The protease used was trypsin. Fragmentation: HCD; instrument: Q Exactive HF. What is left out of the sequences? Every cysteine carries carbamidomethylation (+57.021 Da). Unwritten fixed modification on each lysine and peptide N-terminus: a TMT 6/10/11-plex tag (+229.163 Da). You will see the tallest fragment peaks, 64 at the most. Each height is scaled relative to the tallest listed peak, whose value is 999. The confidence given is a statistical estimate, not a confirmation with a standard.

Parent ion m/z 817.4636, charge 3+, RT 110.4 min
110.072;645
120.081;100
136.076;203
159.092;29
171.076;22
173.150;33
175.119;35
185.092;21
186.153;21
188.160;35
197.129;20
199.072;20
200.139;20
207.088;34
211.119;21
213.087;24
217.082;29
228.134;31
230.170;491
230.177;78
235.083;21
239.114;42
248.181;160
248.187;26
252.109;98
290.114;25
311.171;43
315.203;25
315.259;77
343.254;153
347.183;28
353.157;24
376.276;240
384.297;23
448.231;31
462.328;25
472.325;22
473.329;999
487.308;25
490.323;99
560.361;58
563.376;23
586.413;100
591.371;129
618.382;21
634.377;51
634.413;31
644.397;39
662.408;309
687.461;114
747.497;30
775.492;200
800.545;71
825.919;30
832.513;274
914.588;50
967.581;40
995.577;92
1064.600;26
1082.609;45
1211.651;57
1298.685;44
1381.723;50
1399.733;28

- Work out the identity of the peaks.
  110.072: H immonium
120.081: F immonium
136.076: Y immonium
199.072: int SE-18
200.139: int NL-28
211.119: int TH-28
217.082: int SE
228.134: int NL
230.170: cleaved tag
239.114: int TH
252.109: int HN
315.259: a1
343.254: b1
353.157: int THN
376.276: y1
462.328: a2
473.329: y2
490.323: b2
563.376: a3
586.413: y3
591.371: b3
634.413: a4
644.397: b4-18
662.408: b4
687.461: y4
747.497: a5
775.492: b5
800.545: y5
825.919: b13^2
832.513: b6
914.588: y6
967.581: a7
995.577: b7
1064.600: b8-18
1082.609: b8
1211.651: b9
1298.685: b10
1381.723: b11-18
1399.733: b11

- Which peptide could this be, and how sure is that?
  LFTAIGYSESTHNLTLPK
Conf.: 0.99

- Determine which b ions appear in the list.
  b1, b2, b3, b4, b5, b6, b7, b8, b9, b10, b11 and b13.

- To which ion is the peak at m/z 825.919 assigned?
  m/z 825.919 is labelled b13^2, which refers to the first 13 residues (LFTAIGYSESTHN), charge 2+.